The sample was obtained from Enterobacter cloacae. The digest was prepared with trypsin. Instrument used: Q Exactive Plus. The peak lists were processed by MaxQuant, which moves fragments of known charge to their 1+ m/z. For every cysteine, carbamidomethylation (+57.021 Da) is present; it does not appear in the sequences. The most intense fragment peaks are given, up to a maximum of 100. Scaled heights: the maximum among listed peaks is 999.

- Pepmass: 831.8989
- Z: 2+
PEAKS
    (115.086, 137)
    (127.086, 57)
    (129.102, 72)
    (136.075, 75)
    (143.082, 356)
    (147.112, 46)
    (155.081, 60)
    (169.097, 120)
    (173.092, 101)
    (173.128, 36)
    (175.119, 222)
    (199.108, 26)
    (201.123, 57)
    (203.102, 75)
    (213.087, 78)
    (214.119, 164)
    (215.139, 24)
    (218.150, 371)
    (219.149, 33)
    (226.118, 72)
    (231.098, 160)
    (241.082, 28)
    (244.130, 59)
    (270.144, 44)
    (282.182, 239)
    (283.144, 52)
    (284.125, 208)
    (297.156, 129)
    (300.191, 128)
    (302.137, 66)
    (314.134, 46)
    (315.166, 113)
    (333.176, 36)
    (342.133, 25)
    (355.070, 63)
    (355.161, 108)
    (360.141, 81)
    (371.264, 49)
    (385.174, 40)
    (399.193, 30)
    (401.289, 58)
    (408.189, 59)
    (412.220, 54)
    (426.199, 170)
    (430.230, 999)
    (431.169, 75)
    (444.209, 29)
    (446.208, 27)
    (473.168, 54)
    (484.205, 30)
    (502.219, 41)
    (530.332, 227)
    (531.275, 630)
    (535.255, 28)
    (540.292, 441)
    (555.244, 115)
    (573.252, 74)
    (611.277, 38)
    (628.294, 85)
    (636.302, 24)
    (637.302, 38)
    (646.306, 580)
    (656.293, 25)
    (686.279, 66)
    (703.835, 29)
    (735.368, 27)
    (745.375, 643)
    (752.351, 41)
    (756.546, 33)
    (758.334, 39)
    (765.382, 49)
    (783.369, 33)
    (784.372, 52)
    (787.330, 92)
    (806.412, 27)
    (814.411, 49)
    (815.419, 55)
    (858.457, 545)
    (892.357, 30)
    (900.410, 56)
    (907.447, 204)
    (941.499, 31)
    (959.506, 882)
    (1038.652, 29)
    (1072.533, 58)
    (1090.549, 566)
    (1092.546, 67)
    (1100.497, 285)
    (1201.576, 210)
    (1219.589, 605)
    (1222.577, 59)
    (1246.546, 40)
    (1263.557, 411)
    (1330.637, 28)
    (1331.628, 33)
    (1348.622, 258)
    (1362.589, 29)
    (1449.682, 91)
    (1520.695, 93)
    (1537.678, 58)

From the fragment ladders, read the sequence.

The precursor has m/z 831.8989 and charge 2+, which gives a neutral mass of 1661.783 Da.

The y-ion series, read from the C-terminus, with a start of 19.018 (water plus a proton):
y1 147.112: +128.094 = K
y2 218.150: +71.038 = A
y3 333.176: +115.026 = D
y4 430.230: +97.054 = P
y5 531.275: +101.045 = T
y6 646.306: +115.031 = D
y7 745.375: +99.069 = V
y8 858.457: +113.082 = L/I
y9 959.506: +101.049 = T
y10 1090.549: +131.043 = M
y11 1219.589: +129.040 = E
y12 1348.622: +129.033 = E
y13 1449.682: +101.060 = T
Last y -> MH+ (whole peptide): 213.11 = tentatively G + R, or N + V, order unknown

b ions read from the N-terminal end; the starting point is a proton (1.007):
b2 143.082: +142.075 = perhaps A + A
b3 214.119: +71.037 = A
b4 315.166: +101.047 = T
b5 444.209: +129.043 = E
b6 573.252: +129.043 = E

These steps get as far as [142.075]ATEEMTLVDTPDAK, leaving the gaps open. Mass does not tell L from I, so L stands for either.

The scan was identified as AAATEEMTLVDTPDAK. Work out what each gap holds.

- AA: calculated 142.074, observed 142.075
Peptide mass: 1661.782 Da (calculated).

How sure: 0.99
Ions assigned: 430.230 -> y4, 959.506 -> y9, 745.375 -> y7, 531.275 -> y5, 1219.589 -> y11, 646.306 -> y6, 1090.549 -> y10, 858.457 -> y8, 218.150 -> y2, 143.082 -> b2, 1348.622 -> y12, 1201.576 -> y11-H2O, 284.125 -> int PDA, 426.199 -> b5-H2O, 214.119 -> b3, 231.098 -> int TE, 115.086 -> a2, 297.156 -> b4-H2O, 555.244 -> b6-H2O, 315.166 -> b4, 173.092 -> int AT, 787.330 -> b8-H2O, 1449.682 -> y13, 628.294 -> y6-H2O, 360.141 -> int TEE, 213.087 -> int PD, 203.102 -> int TE-CO, 573.252 -> b6, 226.118 -> int AAT-H2O, 129.102 -> y1-H2O, 686.279 -> b7-H2O, 302.137 -> int ATE, 155.081 -> int AT-H2O, 244.130 -> int AAT, 1072.533 -> y10-H2O, 201.123 -> y2-NH3, 900.410 -> b9-H2O, 412.220 -> y4-H2O, 147.112 -> y1, 314.134 -> int DTP, 752.351 -> y14-NH3²⁺, 385.174 -> int TPDA, 333.176 -> y3, 941.499 -> y9-H2O, 444.209 -> b5, 199.108 -> int TP, 215.139 -> int TL